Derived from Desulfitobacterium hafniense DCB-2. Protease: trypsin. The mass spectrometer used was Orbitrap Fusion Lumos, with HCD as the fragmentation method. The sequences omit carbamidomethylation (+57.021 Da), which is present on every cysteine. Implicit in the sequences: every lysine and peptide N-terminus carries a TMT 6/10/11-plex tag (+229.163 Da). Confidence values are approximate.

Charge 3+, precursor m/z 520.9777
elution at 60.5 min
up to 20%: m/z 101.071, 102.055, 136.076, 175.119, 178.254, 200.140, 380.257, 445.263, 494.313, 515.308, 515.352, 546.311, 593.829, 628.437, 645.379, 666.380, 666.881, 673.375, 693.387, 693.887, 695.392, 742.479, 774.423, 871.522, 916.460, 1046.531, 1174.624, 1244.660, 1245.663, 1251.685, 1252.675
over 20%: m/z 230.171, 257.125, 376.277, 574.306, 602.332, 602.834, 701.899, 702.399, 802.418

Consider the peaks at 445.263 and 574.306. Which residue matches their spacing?
The spacing of 129.043 matches glutamate (E), whose residue mass is 129.043.

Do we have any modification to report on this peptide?
No modifications to list.

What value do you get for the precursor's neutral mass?
By the relation M = (m/z − 1.00728) × 3, M is 1559.911 Da.

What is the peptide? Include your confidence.
GGTEVENLRK (0.99)

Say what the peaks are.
{"y1 +K": 376.277, "y4++ +NLR": 380.257, "y6++ +VE": 494.313, "b3 +GGT": 445.263, "b4 +E": 574.306, "b5 +V": 673.375, "b6 +E": 802.418, "b7 +N": 916.460, "y2-NH3": 515.352, "y3-NH3": 628.437, "y4-NH3": 742.479, "y5-NH3": 871.522, "a4": 546.311, "a5": 645.379, "a6": 774.423, "immonium E": 102.055, "whole tag": 230.171}

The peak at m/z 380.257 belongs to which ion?
Ion: y4++. m/z: 380.257. Corresponds to the last 4 residues (NLRK), charge 2+.

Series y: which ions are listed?
y1, y4 and y6.

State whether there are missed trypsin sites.
1 missed, following R9.

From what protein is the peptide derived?
Small ribosomal subunit protein uS3 (rpsC, B8G1X2), residues 79 to 88.